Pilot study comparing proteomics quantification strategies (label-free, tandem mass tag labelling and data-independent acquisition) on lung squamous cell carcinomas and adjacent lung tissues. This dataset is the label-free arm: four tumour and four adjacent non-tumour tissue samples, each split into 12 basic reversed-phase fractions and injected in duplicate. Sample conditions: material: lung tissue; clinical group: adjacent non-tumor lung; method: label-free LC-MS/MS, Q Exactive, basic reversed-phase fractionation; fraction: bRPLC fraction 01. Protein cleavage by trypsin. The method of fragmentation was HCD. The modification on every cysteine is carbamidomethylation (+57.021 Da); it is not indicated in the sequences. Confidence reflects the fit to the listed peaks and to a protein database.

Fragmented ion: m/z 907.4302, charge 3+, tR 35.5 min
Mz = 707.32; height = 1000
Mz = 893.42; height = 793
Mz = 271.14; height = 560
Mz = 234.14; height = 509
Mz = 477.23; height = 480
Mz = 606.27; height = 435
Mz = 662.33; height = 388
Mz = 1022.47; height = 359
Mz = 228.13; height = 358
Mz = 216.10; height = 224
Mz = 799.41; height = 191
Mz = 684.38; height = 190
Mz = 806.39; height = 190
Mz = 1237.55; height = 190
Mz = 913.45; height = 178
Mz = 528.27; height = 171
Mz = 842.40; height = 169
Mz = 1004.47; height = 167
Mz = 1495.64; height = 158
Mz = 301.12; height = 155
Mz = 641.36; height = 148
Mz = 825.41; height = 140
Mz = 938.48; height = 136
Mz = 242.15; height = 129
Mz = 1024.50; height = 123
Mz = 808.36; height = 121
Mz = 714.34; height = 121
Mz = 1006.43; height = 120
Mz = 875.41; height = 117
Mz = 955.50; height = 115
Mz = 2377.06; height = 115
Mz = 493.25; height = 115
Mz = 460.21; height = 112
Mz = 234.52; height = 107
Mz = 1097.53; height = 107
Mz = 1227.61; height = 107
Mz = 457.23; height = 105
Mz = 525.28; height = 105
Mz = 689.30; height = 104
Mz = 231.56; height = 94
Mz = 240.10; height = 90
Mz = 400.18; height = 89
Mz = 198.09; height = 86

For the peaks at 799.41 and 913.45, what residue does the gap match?
Gap: 114.04 | Match: asparagine (N) | Residue mass: 114.04

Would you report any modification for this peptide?
Yes, the following: carbamylation on the N-terminus.

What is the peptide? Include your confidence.
(carb)-VQWKVDNALQSGNSQESVTEQDSK, probability 99%

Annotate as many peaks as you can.
198.09 is QS-H2O internal, 216.10 is QS internal, 234.14 is y2, 242.15 is LQ internal, 271.14 is b2, 301.12 is DNA internal, 400.18 is VDNA internal, 457.23 is b7++, 460.21 is y4-NH3, 477.23 is y4, 606.27 is y5, 684.38 is b5, 689.30 is y6-H2O, 707.32 is y6, 799.41 is b6, 806.39 is y7, 875.41 is y8-H2O, 893.42 is y8, 913.45 is b7, 1022.47 is y9, 1237.55 is y11, 1495.64 is y14

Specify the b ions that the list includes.
b2, b5, b6 and b7.

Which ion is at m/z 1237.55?
m/z 1237.55 is labelled y11, which refers to the last 11 residues (SQESVTEQDSK), charge 1+.